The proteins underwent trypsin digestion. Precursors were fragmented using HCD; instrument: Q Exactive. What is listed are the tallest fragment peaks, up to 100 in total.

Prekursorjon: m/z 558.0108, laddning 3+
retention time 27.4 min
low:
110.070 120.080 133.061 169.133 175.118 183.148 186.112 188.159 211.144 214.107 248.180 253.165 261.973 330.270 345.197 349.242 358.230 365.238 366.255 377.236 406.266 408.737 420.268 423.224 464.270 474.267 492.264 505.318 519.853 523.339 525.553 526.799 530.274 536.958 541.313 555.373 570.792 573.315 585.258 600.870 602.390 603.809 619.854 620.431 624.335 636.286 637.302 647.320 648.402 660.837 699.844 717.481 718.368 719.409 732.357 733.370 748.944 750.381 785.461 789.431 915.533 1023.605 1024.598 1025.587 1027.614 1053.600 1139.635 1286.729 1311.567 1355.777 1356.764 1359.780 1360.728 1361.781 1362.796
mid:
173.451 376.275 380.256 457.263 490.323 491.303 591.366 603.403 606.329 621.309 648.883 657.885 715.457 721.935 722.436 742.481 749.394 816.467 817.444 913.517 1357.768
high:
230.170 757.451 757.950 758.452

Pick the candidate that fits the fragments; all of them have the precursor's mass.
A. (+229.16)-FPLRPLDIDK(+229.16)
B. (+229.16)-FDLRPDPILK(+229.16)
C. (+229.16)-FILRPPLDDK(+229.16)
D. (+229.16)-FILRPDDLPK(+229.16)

C ((+229.16)-FILRPPLDDK(+229.16)).

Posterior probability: 99%
Fragment ions: 120.08 -> imm(F), 230.17 -> tag ion, 349.24 -> a1, 376.28 -> y1, 377.24 -> b1, 380.26 -> b4++, 408.74 -> y5++, 420.27 -> b5-NH3++, 423.22 -> int(PPLD), 457.26 -> y6++, 490.32 -> b2, 491.30 -> y2, 526.80 -> y7-NH3++, 591.37 -> b8++, 603.40 -> b3, 606.33 -> y3, 648.40 -> y9++, 648.88 -> b9++, 719.41 -> y4, 742.48 -> b4-NH3, 816.47 -> y5, 913.52 -> y6